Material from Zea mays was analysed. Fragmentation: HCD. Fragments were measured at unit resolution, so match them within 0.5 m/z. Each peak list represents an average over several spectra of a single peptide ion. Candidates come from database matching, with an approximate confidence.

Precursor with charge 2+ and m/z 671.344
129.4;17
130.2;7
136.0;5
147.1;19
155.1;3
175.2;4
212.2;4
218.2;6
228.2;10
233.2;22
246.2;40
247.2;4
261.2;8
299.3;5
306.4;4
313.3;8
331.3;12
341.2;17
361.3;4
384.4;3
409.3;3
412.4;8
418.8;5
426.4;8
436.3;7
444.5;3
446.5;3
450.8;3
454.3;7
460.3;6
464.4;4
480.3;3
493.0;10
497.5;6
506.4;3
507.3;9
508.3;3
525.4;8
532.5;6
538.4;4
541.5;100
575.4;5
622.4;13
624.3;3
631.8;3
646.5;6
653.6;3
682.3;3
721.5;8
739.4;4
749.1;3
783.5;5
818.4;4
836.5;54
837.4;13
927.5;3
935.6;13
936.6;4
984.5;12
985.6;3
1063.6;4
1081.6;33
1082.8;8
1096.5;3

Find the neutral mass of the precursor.
With 1.00728 as the proton mass, (m/z − 1.00728) × 2 = 1340.673 Da.

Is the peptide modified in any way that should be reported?
Modifications to report: none.

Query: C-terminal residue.
K, lysine.

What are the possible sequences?
FLPGGSHADVDVK
Reliability: 0.99
Close rivals: none found

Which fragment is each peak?
147.1	y1
246.2	y2
361.3	y3
460.3	y4
575.4	y5
646.5	y6
783.5	y7
927.5	y9
464.4	y9++
984.5	y10
493.0	y10++
1081.6	y11
541.5	y11++
261.2	b2
1096.5	b11
228.2	y2-H2O
1063.6	y11-H2O
341.2	b3-NH3
454.3	b5-H2O
233.2	a2
739.4	a8
985.6	y10 isotope
1082.8	y11 isotope

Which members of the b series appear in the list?
b2 and b11.

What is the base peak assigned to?
m/z 541.5 represents y11++, namely the last 11 residues (PGGSHADVDVK), charge 2+.